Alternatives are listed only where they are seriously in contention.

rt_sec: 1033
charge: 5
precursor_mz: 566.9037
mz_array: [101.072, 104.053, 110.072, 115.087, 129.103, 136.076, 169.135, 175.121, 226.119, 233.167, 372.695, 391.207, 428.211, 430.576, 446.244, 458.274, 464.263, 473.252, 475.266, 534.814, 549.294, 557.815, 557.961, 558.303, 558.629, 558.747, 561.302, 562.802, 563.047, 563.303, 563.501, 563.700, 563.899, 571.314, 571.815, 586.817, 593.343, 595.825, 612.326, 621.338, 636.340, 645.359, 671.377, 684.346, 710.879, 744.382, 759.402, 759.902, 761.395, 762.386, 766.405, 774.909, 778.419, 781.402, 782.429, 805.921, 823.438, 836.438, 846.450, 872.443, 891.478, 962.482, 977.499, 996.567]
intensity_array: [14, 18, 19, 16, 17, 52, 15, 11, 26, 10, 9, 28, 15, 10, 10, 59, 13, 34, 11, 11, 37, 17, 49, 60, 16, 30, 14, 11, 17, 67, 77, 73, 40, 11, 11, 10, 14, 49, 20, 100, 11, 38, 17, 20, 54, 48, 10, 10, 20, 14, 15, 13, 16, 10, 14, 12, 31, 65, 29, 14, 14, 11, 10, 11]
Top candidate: QPVRPAEAGGPVPGPPREEKPPEPWR
Posterior probability: 90%
PTMs: none | Elemental formula: C127H196N38O36 | Calculated mass: 2829.4674 Da | Measured neutral mass: 2829.482 Da | Residues the ladder does not order: Q1-P2, V3-E7, A8-V12, P13-G14, P16-K20, P22-W25
Peak assignments:
- a(1), 101.07
- y(1), 175.12
- b(2), 226.12
- y(6)^2, 391.21
- y(7)-H2O^2, 446.24
- b(4)-NH3, 464.26
- b(10)-H2O^2, 473.25
- y(14)^3, 557.96
- p-H2O^5, 563.30
- p-NH3^5, 563.50
- p-NH3^5+i, 563.70
- p-NH3^5+2i, 563.90
- b(12)-H2O^2, 571.31
- b(12)-NH3^2, 571.82
- y(5), 684.35
- y(11)^2, 710.88
- y(12)^2, 759.40
- y(12)^2+i, 759.90
- b(7)-NH3, 761.40
- b(7), 778.42
- y(6), 781.40
- b(17)-H2O^2, 823.44
- y(14)^2, 836.44
- y(7)-H2O, 891.48
Another precursor seems to contribute: RSTIYPQMVGHTIAVHDGRK (4+, m/z 567.31): b(4) 458.27, y(4) 475.27, y(5) 612.33, b(5) 621.34, y(7) 782.43, b(7) 846.45, b(8) 977.50, y(9) 996.57

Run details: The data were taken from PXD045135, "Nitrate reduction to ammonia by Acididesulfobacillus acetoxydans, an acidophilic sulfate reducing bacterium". The sample was prepared from Acididesulfobacillus acetoxydans. Sample details: strain: DSM 29876; material: cells; medium: anoxic basal medium with glycerol and yeast extract; time: mid-exponential phase; treatment: nitrate as electron acceptor (20 mM nitrate). The sample was digested using trypsin. Run on Orbitrap Exploris 480, fragmented with HCD.